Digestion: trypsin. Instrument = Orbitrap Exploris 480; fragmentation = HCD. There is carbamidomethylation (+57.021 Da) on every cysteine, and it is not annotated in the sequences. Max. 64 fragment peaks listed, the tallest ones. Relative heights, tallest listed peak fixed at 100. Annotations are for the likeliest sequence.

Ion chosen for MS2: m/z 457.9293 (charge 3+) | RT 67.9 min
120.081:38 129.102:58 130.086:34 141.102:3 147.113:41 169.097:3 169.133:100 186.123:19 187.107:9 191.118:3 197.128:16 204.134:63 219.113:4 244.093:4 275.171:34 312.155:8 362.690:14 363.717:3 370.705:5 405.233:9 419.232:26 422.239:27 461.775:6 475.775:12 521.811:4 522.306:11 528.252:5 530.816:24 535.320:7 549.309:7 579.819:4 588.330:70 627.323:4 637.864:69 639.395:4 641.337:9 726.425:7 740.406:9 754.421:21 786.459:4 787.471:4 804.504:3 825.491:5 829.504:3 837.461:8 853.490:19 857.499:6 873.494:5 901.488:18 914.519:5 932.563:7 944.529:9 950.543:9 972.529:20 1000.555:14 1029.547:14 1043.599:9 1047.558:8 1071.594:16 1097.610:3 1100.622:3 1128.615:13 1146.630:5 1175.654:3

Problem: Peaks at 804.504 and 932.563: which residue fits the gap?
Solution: The gap is 128.059, which matches glutamine (Q), residue mass 128.059.

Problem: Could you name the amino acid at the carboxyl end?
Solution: It is lysine (K).

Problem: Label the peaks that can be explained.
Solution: [(147.11, "y1"), (204.13, "y2"), (275.17, "y3"), (422.24, "y4"), (535.32, "y5"), (804.50, "y7"), (932.56, "y8"), (530.82, "y9++"), (1175.65, "y10"), (588.33, "y10++"), (637.86, "y11++"), (197.13, "b2"), (312.16, "b3"), (362.69, "b6++"), (837.46, "b7"), (419.23, "b7++"), (950.54, "b8"), (475.78, "b8++"), (1097.61, "b9"), (549.31, "b9++"), (129.10, "y1-H2O"), (130.09, "y1-NH3"), (186.12, "y2-H2O"), (187.11, "y2-NH3"), (1043.60, "y9-NH3"), (522.31, "y9-NH3++"), (579.82, "y10-NH3++"), (169.13, "a2"), (191.12, "internal-FA-CO"), (219.11, "internal-FA"), (244.09, "internal-DQ"), (528.25, "internal-DQQR"), (120.08, "imm. F")]

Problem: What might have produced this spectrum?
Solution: PVDQQRLIFAGK, very strong, 99%

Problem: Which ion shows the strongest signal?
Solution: The ion at m/z 169.133 is a2, corresponding to the first 2 residues (PV), charge 1+, minus CO.

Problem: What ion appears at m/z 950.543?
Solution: The signal at m/z 950.543 is annotated b8: the first 8 residues (PVDQQRLI), charge 1+.

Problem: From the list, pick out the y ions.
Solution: y1, y2, y3, y4, y5, y7, y8, y9, y10 and y11.